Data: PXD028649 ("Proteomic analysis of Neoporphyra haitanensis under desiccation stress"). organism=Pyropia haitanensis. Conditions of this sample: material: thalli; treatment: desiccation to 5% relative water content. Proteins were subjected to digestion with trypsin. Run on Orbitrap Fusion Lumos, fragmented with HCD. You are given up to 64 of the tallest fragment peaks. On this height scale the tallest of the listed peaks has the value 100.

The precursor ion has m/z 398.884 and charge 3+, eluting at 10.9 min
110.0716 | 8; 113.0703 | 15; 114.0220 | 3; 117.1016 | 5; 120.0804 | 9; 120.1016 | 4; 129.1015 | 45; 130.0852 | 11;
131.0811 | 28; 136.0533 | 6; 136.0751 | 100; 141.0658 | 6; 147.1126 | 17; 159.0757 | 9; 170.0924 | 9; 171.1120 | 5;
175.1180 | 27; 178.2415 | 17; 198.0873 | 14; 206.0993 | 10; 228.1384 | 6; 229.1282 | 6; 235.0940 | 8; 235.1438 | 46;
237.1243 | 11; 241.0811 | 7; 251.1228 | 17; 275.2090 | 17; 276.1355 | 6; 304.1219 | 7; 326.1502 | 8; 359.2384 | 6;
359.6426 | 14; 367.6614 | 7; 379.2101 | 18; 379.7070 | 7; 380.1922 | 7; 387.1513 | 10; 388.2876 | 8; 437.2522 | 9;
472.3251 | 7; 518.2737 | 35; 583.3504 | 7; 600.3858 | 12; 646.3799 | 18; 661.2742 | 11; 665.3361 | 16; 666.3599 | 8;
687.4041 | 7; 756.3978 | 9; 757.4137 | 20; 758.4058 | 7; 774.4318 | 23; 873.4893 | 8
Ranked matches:
#1 GTYVQEEIKK (confidence 99%)
Modifications: none
Chemical formula: C53H87N13O18
Matched intensity: 47%
Backbone bonds with an ion: 7 of 9
Ions assigned:
* 136.0751 = immonium Y
* 129.1015 = y1-H2O
* 131.0811 = a2
* 774.4318 = y6
* 757.4137 = y6-NH3
* 379.2101 = y6-NH3 2+
* 646.3799 = y5
* 275.2090 = y2
* 147.1126 = y1
* 130.0852 = y1-NH3
* 661.2742 = b6-NH3
* 387.1513 = int. QEE
* 437.2522 = y7 2+
* 159.0757 = b2
* 388.2876 = y3
* 873.4893 = y7
* 141.0658 = b2-H2O